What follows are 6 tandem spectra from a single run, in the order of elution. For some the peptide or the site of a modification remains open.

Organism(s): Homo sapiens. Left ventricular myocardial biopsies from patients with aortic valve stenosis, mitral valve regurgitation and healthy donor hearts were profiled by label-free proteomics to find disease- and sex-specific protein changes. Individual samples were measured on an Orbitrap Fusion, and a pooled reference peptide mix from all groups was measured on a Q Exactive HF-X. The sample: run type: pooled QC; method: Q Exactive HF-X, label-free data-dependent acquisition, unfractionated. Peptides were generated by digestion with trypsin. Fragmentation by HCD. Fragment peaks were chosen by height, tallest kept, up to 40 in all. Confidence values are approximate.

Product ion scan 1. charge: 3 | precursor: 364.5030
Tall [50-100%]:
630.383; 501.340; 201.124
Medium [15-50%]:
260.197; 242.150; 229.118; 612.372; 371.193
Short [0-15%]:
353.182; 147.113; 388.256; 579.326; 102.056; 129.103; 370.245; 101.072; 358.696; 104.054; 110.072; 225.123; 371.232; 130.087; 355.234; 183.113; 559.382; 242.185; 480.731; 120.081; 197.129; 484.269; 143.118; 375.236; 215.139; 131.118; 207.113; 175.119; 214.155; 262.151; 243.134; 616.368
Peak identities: y1 175.119 | y2 262.151 | y3 375.236 | y5 579.326 | y6++ 358.696 | y8++ 480.731 | imm E 102.056 | imm M 104.054 | imm H 110.072 | imm F 120.081
Match: MDEHGFISR 90%
Formula: C46H70N14O15S
Calculated mass: 1090.4866 Da
Intensity explained: 10%
Bonds covered: 6 of 8
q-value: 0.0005
Residues whose order the peaks leave open: D2-E3, G5-F6

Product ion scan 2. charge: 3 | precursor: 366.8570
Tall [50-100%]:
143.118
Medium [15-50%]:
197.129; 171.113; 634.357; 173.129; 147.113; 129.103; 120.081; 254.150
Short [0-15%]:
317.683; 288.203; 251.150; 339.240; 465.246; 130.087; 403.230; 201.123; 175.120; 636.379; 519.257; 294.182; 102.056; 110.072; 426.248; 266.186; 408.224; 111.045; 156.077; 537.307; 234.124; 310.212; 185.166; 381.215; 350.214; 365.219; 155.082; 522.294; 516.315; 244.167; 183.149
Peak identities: y1 147.113 | y2 294.182 | y3 408.224 | b2 251.150 | b4 465.246 | y1-H2O 129.103 | y1-NH3 130.087 | y4-H2O 519.257 | imm E 102.056 | imm H 110.072 | imm F 120.081
Match: LHVDPENFK 95%
Formula: C50H75N13O15
Calculated mass: 1097.5506 Da
Intensity explained: 25%
Bonds covered: 5 of 8
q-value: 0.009
Residues whose order the peaks leave open: L1-H2, V3-D4, P5-E6

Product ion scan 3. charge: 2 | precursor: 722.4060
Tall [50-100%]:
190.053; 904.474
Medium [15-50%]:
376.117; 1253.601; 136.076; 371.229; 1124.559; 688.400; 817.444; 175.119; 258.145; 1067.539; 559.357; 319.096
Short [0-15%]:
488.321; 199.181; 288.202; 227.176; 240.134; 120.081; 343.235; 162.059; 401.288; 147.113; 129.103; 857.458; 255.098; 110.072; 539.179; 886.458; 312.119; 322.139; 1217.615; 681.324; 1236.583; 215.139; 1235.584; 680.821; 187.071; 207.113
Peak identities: y1 147.113 | y7 857.458 | y11 1217.615 | b2 227.176 | y1-H2O 129.103 | y2-H2O 258.145 | y3-H2O 371.229 | a2 199.181
Match: LLASTTPEEILEK 45% / KELPVRLANTM(+15.99)R 5% / none of these 50%
The fragments do not clearly separate these candidates.

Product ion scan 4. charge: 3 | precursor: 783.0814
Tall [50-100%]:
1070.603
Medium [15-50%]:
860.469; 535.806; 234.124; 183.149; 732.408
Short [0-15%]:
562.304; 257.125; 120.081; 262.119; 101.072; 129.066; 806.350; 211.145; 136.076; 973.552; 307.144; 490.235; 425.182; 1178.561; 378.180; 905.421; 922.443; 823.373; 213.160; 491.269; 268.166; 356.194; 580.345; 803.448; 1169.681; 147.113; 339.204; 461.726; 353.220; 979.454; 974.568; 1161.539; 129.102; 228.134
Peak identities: y1 147.113 | y2 307.144 | y3 378.180 | y4 491.269 | y5 562.304 | y7 732.408 | y8 803.448 | y9 860.469 | y10 973.552 | y11 1070.603 | y11++ 535.806 | y12 1169.681 | b2 262.119 | b3 425.182 | b8 823.373 | b9 922.443 | b10 979.454 | b12 1178.561 | y1-H2O 129.102 | b8-NH3 806.350 | b9-NH3 905.421 | b12-NH3 1161.539 | a2 234.124 | int(GA) 129.066 | int(PL-CO) 183.149 | int(PL) 211.145 | int(IV) 213.160 | int(QV) 228.134 | int(GAQ) 257.125 | int(PLG) 268.166 | int(PLGA) 339.204 | int(VGAQ) 356.194 | imm Q 101.072 | imm F 120.081 | imm Y 136.076
Match: NFYGGNGIVGAQVPLGAGIALAC(+57.02)K 99%
Formula: C105H167N29O30S
Calculated mass: 2346.2154 Da
Intensity explained: 94%
Bonds covered: 16 of 23
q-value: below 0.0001
Residues whose order the peaks leave open: N1-F2, G4-I8, A11-Q12, G18-I19

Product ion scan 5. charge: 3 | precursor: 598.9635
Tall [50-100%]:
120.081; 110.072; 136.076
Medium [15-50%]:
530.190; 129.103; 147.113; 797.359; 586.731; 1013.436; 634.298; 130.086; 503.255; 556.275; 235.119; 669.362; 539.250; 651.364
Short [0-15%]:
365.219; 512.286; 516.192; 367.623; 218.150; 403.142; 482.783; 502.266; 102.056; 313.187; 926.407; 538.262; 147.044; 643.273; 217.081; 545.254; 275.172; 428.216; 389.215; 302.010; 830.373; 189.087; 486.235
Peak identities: y1 147.113 | y3 275.172 | y4 389.215 | y5 503.255 | y6 634.298 | y7 797.359 | y8 926.407 | y9 1013.436 | b3 313.187 | b5 556.275 | b6 669.362 | y1-H2O 129.103 | y1-NH3 130.086 | y5-NH3 486.235 | b5-H2O 538.262 | b5-NH3 539.250 | int(SE-CO) 189.087 | int(SE) 217.081 | int(ALQD) 428.216 | imm E 102.056 | imm Y 136.076
Match: QALQDLLSEYMNNAGK 98%
Formula: C76H123N21O27S
Calculated mass: 1793.8618 Da
Intensity explained: 49%
Bonds covered: 11 of 15
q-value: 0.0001
Residues whose order the peaks leave open: Q1-L3, Q4-D5, A14-G15

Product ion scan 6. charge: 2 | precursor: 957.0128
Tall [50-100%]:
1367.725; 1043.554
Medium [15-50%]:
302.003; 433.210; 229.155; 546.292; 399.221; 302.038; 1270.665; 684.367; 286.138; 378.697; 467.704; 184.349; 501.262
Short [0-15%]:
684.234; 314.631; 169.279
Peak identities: y9 1043.554 | y11 1270.665 | y12 1367.725 | y12++ 684.367 | b4 399.221 | b5 546.292 | int(GLD) 286.138
Match: LGLDFPNLPYLIDGTHK 90%
Formula: C90H137N21O25
Calculated mass: 1912.0094 Da
Intensity explained: 56%
Bonds covered: 4 of 16
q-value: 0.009
Residues whose order the peaks leave open: L1-D4, N7-L8, P9-K17